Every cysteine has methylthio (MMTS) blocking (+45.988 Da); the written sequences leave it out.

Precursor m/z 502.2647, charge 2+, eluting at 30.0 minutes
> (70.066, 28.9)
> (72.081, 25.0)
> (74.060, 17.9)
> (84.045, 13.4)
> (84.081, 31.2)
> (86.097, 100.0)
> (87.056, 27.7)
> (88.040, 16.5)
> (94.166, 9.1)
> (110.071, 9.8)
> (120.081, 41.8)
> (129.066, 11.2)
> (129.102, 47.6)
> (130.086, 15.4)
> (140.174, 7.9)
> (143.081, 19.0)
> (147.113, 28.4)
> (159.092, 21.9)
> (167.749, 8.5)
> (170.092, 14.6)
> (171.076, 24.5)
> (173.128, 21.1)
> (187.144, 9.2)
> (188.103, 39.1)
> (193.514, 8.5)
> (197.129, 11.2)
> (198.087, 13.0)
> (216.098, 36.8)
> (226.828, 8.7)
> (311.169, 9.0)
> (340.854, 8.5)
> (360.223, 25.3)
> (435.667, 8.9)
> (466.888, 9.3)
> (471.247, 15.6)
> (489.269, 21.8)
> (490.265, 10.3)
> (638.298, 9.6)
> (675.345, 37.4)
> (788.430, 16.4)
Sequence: NTLWEGGVK - 99%
Error: +1.4 ppm
Explained intensity: 63%
Bonds covered: 5 of 8
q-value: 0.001
Precursor neutral mass: 1002.515 Da
Order taken from the database: N1-T2, G6-V8
Marked peaks:
> (70.066, 28.9) <?>
> (72.081, 25.0) <imm(V)>
> (74.060, 17.9) <imm(T)>
> (84.045, 13.4) <imm(E-H2O)>
> (84.081, 31.2) <imm(K-NH3)>
> (86.097, 100.0) <imm(L/I)>
> (87.056, 27.7) <a(1)>
> (88.040, 16.5) <?>
> (94.166, 9.1) <?>
> (110.071, 9.8) <?>
> (120.081, 41.8) <?>
> (129.066, 11.2) <?>
> (129.102, 47.6) <y(1)-H2O>
> (130.086, 15.4) <y(1)-NH3>
> (140.174, 7.9) <?>
> (143.081, 19.0) <?>
> (147.113, 28.4) <y(1)>
> (159.092, 21.9) <imm(W)>
> (167.749, 8.5) <?>
> (170.092, 14.6) <?>
> (171.076, 24.5) <?>
> (173.128, 21.1) <?>
> (187.144, 9.2) <?>
> (188.103, 39.1) <a(2)>
> (193.514, 8.5) <?>
> (197.129, 11.2) <?>
> (198.087, 13.0) <b(2)-H2O>
> (216.098, 36.8) <b(2)>
> (226.828, 8.7) <?>
> (311.169, 9.0) <b(3)-H2O>
> (340.854, 8.5) <?>
> (360.223, 25.3) <y(4)>
> (435.667, 8.9) <?>
> (466.888, 9.3) <?>
> (471.247, 15.6) <?>
> (489.269, 21.8) <y(5)>
> (490.265, 10.3) <?>
> (638.298, 9.6) <?>
> (675.345, 37.4) <y(6)>
> (788.430, 16.4) <y(7)>

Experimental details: The sample was obtained from Diaphorina citri. Proteins were cut into peptides with trypsin. Instrument: Q Exactive.